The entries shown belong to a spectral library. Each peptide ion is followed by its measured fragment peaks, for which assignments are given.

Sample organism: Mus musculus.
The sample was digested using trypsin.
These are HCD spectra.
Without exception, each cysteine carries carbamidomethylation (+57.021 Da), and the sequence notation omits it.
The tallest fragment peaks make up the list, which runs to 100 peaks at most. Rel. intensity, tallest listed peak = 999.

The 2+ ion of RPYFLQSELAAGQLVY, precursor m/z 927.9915
101.072: 257 <imm. Q>
110.072: 78
115.087: 60 <internal AA-CO>
117.166: 26
120.081: 152 <imm. F>
129.066: 167 <internal AG>
129.102: 64
135.122: 36
136.076: 133 <imm. Y>
143.081: 106 <internal AA>
146.092: 62
159.092: 127
169.061: 54
169.134: 67
175.119: 81
182.081: 93 <y1+>
183.149: 30
185.129: 55 <internal LA>
185.165: 239 <internal LV-CO>
186.087: 346 <internal GQ>
197.129: 93
199.180: 28
200.103: 57 <internal AAG>
200.139: 35
201.123: 75
212.103: 53
213.160: 245 <internal LV>
214.155: 32 <internal LQ-CO>
215.139: 60
217.082: 55 <internal SE>
217.130: 57
227.175: 34
228.098: 56
228.134: 35
233.128: 31
242.150: 131 <internal LQ>
254.161: 72 <b2+>
257.124: 330 <internal AGQ>
281.149: 119 <y2+>
283.142: 35
293.113: 26
299.172: 264 <internal GQL>
305.556: 70
305.578: 132
319.107: 60
325.186: 57
328.162: 104 <internal AAGQ>
341.219: 32 <internal QLV>
342.214: 27
370.209: 100 <internal AGQL>
396.224: 53
408.194: 45 <internal PYF>
417.223: 28 <b3+>
437.732: 26
441.246: 88
469.275: 32
497.261: 29
500.286: 34
502.253: 170 <b8-H2O++>
511.258: 355 <b8++>
553.805: 53
558.795: 27 <b9-H2O++>
567.801: 721 <b9++>
589.321: 67
594.315: 116 <b10-H2O++>
594.809: 69 <b10-NH3++>
603.319: 999 <b10++>
614.327: 29
629.833: 70 <b11-H2O++>
638.838: 507 <b11++>
667.351: 177 <b12++>
677.376: 111 <b5+>
690.361: 33
722.372: 68 <b13-H2O++>
731.377: 86 <b13++>
777.388: 91
787.920: 245 <b14++>
805.437: 193 <b6+>
839.435: 29
851.452: 53
890.475: 27
892.466: 72 <b7+>
1010.508: 52
1021.509: 493 <b8+>
1106.594: 89 <a9+>
1134.458: 28
1134.592: 319 <b9+>
1142.566: 55
1173.571: 33
1177.638: 99 <a10+>
1205.633: 508 <b10+>
1240.626: 27
1241.628: 68
1248.679: 110 <a11+>
1276.668: 270 <b11+>
1313.639: 27
1333.689: 195 <b12+>
1433.750: 71 <a13+>
1461.744: 222 <b13+>
1546.842: 54
Match probability: 0.99

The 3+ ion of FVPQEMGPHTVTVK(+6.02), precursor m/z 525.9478
101.071: 186 <imm. Q>
102.055: 49 <imm. E>
103.055: 21
104.053: 104 <imm. M>
110.072: 120 <imm. H>
112.087: 22
115.087: 145
120.081: 999 <imm. F>
127.087: 39
129.102: 126
130.086: 32
131.081: 73
133.061: 22
135.122: 247 <y1-H2O+>
136.076: 76
136.106: 162 <y1-NH3+>
143.081: 36
147.113: 37
153.133: 228 <y1+>
157.061: 25
159.076: 34
160.079: 34
166.086: 31
173.128: 65 <internal TV-CO>
175.119: 86
182.081: 35
185.092: 23
193.097: 30
197.128: 36 <internal VP>
198.123: 90 <internal PQ-CO>
199.180: 23
201.123: 49 <internal TV>
205.100: 41
212.103: 31
213.087: 26
215.085: 67
215.139: 65
219.149: 735 <a2+>
226.118: 282 <internal PQ>
230.113: 105 <internal QE-CO>
231.113: 30
232.140: 29
233.095: 46
235.119: 23 <internal PH>
240.098: 38 <internal QE-H2O>
247.144: 119 <b2+>
252.201: 62 <y2+>
258.108: 44 <internal QE>
276.134: 233
277.118: 216
283.128: 31
294.144: 99
343.143: 81
345.197: 126
353.248: 72 <y3+>
355.161: 165 <internal PQE>
361.153: 30
362.170: 23
375.174: 24
389.171: 32
395.191: 30
422.752: 34 <y8++>
430.690: 33
437.898: 60
439.694: 53
443.902: 170 <y12+++>
447.723: 26
452.317: 31 <y4+>
476.245: 24
480.225: 23
486.201: 23 <internal PQEM>
488.272: 38 <y9++>
489.230: 31
522.235: 34
530.747: 113
539.753: 37
543.224: 22 <internal PQEMG>
543.789: 50 <y10-H2O++>
552.793: 32 <y10++>
553.365: 60 <y5+>
599.307: 33
604.268: 22
607.818: 76 <y11-H2O++>
608.312: 139 <y11-NH3++>
616.824: 29 <y11++>
618.358: 30
619.362: 31
647.831: 28
665.349: 91 <y12++>
690.428: 24 <y6+>
717.352: 32
787.388: 47
787.478: 46 <y7+>
797.383: 22
808.392: 21
835.378: 25
844.498: 76 <y8+>
934.451: 28
975.538: 60 <y9+>
1104.580: 91 <y10+>
Match probability: 0.99